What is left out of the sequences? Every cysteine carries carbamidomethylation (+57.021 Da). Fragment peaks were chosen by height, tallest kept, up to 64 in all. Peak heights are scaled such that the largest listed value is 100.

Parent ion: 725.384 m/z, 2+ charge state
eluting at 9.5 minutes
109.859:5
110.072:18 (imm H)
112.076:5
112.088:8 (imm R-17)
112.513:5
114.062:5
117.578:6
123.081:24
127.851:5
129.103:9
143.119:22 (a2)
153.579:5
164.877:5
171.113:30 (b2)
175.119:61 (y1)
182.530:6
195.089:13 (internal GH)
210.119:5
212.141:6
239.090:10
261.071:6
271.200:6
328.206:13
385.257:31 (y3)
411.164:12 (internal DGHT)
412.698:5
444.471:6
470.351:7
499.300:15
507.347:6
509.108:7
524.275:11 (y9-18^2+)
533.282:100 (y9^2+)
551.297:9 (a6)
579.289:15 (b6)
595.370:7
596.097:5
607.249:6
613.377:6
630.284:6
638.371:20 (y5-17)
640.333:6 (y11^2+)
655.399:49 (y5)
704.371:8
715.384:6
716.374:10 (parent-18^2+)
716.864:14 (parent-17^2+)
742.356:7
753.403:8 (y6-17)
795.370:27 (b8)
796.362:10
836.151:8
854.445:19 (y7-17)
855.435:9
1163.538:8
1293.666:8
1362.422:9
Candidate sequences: {"VAVDGHTDNRPIR": 0.99}
Chemical formula: C60H100N22O20; Calculated monoisotopic mass: 1448.7484 Da; Explained intensity: 64%; Bond coverage: 6 of 12; Neutral mass: 1448.753 Da; Order not fixed by the main ion series: V1-A2, V3-D4, G5-H6, T7-D8, N9-R10, P11-I12

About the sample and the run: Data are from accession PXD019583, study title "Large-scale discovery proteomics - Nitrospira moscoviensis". Sample species: Nitrospira moscoviensis. Conditions of this sample: strain: M-1; genome: NZ_CP011801.1; material: cells; medium: NOB mineral salts medium with nitrite; setting: membrane bioreactor, steady state; extract: membrane protein fraction (DDM solubilised). Cleavage enzyme: trypsin. Instrument for these spectra: Q Exactive.